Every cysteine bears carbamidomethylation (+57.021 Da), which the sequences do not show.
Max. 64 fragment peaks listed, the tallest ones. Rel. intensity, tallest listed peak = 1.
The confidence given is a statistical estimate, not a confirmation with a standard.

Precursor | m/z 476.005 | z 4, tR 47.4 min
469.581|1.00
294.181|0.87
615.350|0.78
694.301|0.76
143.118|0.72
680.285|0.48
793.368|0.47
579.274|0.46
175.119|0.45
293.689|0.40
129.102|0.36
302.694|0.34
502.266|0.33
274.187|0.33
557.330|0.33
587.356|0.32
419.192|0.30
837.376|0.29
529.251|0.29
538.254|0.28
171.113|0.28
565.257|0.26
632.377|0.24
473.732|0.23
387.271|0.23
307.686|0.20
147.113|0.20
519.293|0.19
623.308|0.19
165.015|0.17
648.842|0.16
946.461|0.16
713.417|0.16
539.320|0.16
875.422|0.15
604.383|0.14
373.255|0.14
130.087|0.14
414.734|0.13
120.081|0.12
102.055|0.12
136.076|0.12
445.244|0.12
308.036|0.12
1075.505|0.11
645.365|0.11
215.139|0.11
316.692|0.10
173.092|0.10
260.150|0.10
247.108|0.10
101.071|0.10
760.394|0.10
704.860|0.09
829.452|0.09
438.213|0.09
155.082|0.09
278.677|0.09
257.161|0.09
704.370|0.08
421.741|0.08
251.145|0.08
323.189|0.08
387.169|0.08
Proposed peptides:
- KILDSVGIEADDDRLNK, probability 0.99
Modified residues: none
Elemental formula: C80H137N23O30
Calculated mass: 1899.9902 Da
Intensity explained: 21%
Cleavages seen: 9 of 16
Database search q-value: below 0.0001
Protein match: Large ribosomal subunit protein P2 (RPLP2, P05387)
Protein's organism: Homo sapiens
Measured neutral mass: 1899.991 Da
Ion assignments:
469.581|1.00 <unknown>
294.181|0.87 <unknown>
615.350|0.78 <unknown>
694.301|0.76 <unknown>
143.118|0.72 <unknown>
680.285|0.48 <unknown>
793.368|0.47 <unknown>
579.274|0.46 <unknown>
175.119|0.45 <unknown>
293.689|0.40 <unknown>
129.102|0.36 <y1-H2O>
302.694|0.34 <unknown>
502.266|0.33 <unknown>
274.187|0.33 <unknown>
557.330|0.33 <b5>
587.356|0.32 <unknown>
419.192|0.30 <unknown>
837.376|0.29 <unknown>
529.251|0.29 <y9-H2O(2+)>
538.254|0.28 <y9(2+)>
171.113|0.28 <unknown>
565.257|0.26 <unknown>
632.377|0.24 <unknown>
473.732|0.23 <y8(2+)>
387.271|0.23 <unknown>
307.686|0.20 <unknown>
147.113|0.20 <y1>
519.293|0.19 <unknown>
623.308|0.19 <y11(2+)>
165.015|0.17 <unknown>
648.842|0.16 <unknown>
946.461|0.16 <y8>
713.417|0.16 <b7>
539.320|0.16 <b5-H2O>
875.422|0.15 <y7>
604.383|0.14 <unknown>
373.255|0.14 <unknown>
130.087|0.14 <y1-NH3>
414.734|0.13 <unknown>
120.081|0.12 <unknown>
102.055|0.12 <imm. E>
136.076|0.12 <unknown>
445.244|0.12 <unknown>
308.036|0.12 <unknown>
1075.505|0.11 <y9>
645.365|0.11 <y5>
215.139|0.11 <unknown>
316.692|0.10 <unknown>
173.092|0.10 <unknown>
260.150|0.10 <unknown>
247.108|0.10 <unknown>
101.071|0.10 <unknown>
760.394|0.10 <y6>
704.860|0.09 <unknown>
829.452|0.09 <unknown>
438.213|0.09 <y7(2+)>
155.082|0.09 <unknown>
278.677|0.09 <unknown>
257.161|0.09 <y4-NH3(2+)>
704.370|0.08 <unknown>
421.741|0.08 <unknown>
251.145|0.08 <unknown>
323.189|0.08 <y5(2+)>
387.169|0.08 <unknown>

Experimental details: The sample was taken from Homo sapiens. Sample conditions: strain: U2OS; material: cells. Peptides were generated by digestion with trypsin. Instrument of acquisition: Q Exactive.